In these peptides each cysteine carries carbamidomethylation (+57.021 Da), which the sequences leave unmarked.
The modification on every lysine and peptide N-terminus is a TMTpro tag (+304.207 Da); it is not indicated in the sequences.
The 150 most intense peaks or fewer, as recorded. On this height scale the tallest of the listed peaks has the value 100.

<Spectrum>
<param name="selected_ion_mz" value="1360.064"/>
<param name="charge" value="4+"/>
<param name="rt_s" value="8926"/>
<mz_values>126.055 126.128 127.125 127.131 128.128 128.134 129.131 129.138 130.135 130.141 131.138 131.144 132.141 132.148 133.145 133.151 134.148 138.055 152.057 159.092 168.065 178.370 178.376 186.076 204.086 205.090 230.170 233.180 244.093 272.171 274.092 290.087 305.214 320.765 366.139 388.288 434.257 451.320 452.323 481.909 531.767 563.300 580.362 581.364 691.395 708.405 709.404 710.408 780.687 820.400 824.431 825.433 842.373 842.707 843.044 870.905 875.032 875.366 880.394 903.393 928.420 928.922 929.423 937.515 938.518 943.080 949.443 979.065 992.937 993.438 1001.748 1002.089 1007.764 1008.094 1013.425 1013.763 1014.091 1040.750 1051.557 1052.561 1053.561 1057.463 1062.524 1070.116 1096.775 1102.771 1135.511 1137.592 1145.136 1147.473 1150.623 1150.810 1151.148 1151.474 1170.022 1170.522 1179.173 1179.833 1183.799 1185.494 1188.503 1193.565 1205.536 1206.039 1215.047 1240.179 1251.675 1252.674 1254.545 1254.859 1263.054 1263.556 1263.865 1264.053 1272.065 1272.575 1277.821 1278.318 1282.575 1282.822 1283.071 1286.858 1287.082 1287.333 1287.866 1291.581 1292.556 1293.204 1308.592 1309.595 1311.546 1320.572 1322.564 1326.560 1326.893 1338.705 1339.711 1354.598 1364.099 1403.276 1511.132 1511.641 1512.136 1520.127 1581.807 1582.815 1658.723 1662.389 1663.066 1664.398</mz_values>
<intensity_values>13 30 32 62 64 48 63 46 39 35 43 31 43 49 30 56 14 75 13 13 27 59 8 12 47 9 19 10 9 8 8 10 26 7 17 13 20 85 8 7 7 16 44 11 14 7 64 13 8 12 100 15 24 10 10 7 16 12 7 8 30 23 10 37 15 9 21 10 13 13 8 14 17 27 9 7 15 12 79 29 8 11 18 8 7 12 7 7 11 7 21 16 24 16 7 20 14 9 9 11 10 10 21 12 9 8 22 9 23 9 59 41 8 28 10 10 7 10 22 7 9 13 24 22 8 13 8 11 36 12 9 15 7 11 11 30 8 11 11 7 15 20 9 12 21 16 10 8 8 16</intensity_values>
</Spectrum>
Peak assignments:
126.128: tag reporter
127.125: tag reporter
127.131: tag reporter
128.128: tag reporter
128.134: tag reporter
129.131: tag reporter
129.138: tag reporter
130.135: tag reporter
130.141: tag reporter
131.138: tag reporter
131.144: tag reporter
132.141: tag reporter
132.148: tag reporter
133.145: tag reporter
133.151: tag reporter
134.148: tag reporter
159.092: Imm-W
244.093: internal-EN
305.214: intact tag
434.257: b1
451.320: y1
452.323: y1 M+1
563.300: b2
580.362: y2
581.364: y2 M+1
691.395: y3-H2O
709.404: y3
710.408: y3 M+1
820.400: b4
824.431: y4
825.433: y4 M+1
870.905: b11++
928.420: b12++
928.922: b12++ M+1
929.423: b12++ M+2
937.515: y5
938.518: y5 M+1
949.443: b5
992.937: b13++
993.438: b13++ M+1
1051.557: y6
1052.561: y6 M+1
1053.561: y6 M+2
1057.463: b14++
1062.524: b6
1135.511: b15++
1150.623: y7
1170.022: b16-H3PO4++
1193.565: b7
1205.536: b17-H3PO4++
1206.039: b17-H3PO4++ M+1
1251.675: y8
1252.674: y8 M+1
1308.592: b8
1309.595: b8 M+1
1311.546: b18++
1338.705: y9
1339.711: y9 M+1
1581.807: y11
1582.815: y11 M+1
Call: EEQEELMDFERDEERS[Phospho]ANGGS[Phospho]ES[Phospho]DGEENIGWSTVNLDEEK - 85%
PTMs: phosphorylation on S16, phosphorylation on S21 and phosphorylation on S23
Molecular formula: C202[13C]14H335N54[15N]4O97P3S
Monoisotopic mass: 5436.2349 Da
Cleavages seen: 23 of 39
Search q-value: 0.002
Protein: U4/U6.U5 tri-snRNP-associated protein 1 (Sart1, Q9Z315)
Protein positions: 582-621
Neutral mass: 5436.227 Da

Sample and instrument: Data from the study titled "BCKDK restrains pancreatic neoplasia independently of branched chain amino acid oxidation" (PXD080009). Sampled organism(s): Mus musculus. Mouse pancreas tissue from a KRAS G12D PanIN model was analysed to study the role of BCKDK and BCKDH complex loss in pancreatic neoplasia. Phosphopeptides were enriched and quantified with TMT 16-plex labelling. Recorded for this sample: material: pancreas tissue; extract: phosphopeptide enrichment (Fe-NTA). The enzyme used for digestion was trypsin. MS instrument: Orbitrap Fusion Lumos | fragmentation: HCD.